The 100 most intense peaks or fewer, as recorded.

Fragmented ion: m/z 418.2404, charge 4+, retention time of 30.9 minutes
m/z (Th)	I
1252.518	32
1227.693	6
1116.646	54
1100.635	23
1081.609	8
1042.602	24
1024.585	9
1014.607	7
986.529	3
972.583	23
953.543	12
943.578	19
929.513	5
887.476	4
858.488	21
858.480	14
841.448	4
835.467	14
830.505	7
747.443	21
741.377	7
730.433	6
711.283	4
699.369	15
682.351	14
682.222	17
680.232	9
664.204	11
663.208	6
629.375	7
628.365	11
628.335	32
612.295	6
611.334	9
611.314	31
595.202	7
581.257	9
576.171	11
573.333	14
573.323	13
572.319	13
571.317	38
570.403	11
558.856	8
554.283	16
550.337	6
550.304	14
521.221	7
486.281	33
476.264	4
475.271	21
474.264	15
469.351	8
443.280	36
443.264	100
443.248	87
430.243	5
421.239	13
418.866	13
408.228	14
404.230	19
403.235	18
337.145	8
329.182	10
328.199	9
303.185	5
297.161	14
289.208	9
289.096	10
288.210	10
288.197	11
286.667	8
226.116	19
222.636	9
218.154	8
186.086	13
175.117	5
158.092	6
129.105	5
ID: KKVLTC[+57.0215]QLAGQPQAK 0.99
Molecular formula: C72H128N22O21S
Precursor error: -1.2 ppm
Explained intensity: 37%
Source protein: Glioma pathogenesis protein 1 (D915_007121, A0A4E0RYW8)
Measured neutral mass: 1668.932 Da
Fragment ions: 218.154 is y2 | 443.264 is y4 | 571.317 is y5 | 628.335 is y6 | 699.369 is y7 | 129.105 is b2++ | 469.351 is b4 | 570.403 is b5 | 730.433 is b6 | 858.488 is b7 | 486.281 is b8++ | 1042.602 is b9 | 1227.693 is b11 | 328.199 is y3-H2O | 329.182 is y3-NH3 | 554.283 is y5-NH3 | 611.314 is y6-NH3 | 682.351 is y7-NH3 | 841.448 is b7-NH3 | 421.239 is b7-NH3++ | 953.543 is b8-H2O | 1024.585 is b9-H2O | 1081.609 is b10-H2O | 572.319 is y5 isotope

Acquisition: Sampled organism(s): Fasciola hepatica. Proteins were cut into peptides with trypsin.